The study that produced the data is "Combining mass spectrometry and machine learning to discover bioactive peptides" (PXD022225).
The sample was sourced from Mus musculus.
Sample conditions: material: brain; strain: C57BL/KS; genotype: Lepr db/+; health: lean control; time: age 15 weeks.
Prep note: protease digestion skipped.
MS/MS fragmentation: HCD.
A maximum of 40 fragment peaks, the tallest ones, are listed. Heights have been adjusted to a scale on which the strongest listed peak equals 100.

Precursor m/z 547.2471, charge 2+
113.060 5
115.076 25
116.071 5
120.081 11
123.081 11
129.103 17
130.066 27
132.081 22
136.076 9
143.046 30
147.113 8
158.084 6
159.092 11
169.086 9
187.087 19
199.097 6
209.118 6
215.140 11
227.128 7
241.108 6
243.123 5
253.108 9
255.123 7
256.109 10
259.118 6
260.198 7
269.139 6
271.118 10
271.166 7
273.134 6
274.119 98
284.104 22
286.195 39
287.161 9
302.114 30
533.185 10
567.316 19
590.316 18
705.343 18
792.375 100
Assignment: DWSDSDQIK
Reliability: 99%
Alternative assignments: -
PTMs: none
Molecular formula: C46H68N12O19
Mass error: +6.7 ppm
Share of listed intensity explained: 48%
Bonds covered: 5 of 8
Protein match: Protachykinin-1 (Tac1, P41539)
Position in protein: 33-41
Order taken from the database: D1-W2, S5-Q7
Peaks accounted for:
m/z 792.38: y7
m/z 274.12: a2
m/z 302.11: b2
m/z 284.10: b2-H2O
m/z 705.34: y6
m/z 590.32: y5
m/z 129.10: y1-H2O
m/z 159.09: immonium W
m/z 147.11: y1
m/z 260.20: y2